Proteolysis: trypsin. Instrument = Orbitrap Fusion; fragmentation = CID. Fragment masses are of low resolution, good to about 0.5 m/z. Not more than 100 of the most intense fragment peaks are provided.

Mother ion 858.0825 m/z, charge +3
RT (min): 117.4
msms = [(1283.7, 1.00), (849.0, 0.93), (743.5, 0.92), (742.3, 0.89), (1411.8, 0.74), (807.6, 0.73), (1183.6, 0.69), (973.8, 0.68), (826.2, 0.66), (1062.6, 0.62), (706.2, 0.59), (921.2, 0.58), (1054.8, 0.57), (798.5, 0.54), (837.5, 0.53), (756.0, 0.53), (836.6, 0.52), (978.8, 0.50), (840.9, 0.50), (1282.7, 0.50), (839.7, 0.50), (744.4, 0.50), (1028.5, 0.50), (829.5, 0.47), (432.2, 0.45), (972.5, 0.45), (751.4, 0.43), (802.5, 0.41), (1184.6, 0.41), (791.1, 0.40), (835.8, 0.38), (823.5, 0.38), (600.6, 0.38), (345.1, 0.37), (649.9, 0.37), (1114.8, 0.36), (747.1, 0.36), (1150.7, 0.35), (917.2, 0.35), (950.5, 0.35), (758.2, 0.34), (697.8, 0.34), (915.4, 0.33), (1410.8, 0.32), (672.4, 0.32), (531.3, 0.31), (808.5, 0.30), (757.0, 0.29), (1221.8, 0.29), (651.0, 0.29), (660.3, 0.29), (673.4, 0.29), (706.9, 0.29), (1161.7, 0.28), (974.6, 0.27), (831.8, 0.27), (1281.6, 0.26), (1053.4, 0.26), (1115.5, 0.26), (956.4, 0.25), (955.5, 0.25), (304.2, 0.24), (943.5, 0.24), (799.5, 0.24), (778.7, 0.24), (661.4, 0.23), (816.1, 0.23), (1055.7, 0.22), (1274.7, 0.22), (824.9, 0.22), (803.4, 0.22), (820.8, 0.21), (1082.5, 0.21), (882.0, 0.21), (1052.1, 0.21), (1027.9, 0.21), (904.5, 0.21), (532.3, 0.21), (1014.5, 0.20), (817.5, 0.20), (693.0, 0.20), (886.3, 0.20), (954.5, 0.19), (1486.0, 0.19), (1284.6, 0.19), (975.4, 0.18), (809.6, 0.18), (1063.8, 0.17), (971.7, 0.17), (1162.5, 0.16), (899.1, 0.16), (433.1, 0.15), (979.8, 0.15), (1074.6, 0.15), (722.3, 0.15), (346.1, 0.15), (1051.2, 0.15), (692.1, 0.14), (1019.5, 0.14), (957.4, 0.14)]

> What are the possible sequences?
[+229.1629]-DPGMSQSHNDLVFLEQPEGSR
How sure: 0.99

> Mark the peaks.
* 345.1 = b1
* 649.9 = b10^2+
* 706.2 = b11^2+
* 756.0 = b12^2+
* 802.5 = y7
* 803.4 = y7 M+1
* 817.5 = a6
* 829.5 = b13^2+
* 886.3 = b14^2+
* 904.5 = a7
* 915.4 = y8
* 950.5 = b15^2+
* 1014.5 = b16^2+
* 1062.6 = y9
* 1114.8 = y20^2+
* 1161.7 = y10
* 1162.5 = y10 M+1
* 1183.6 = b9
* 1184.6 = b9 M+1
* 1274.7 = y11
* 1411.8 = b11

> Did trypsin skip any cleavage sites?
No, none.

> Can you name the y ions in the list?
y7, y8, y9, y10, y11 and y20.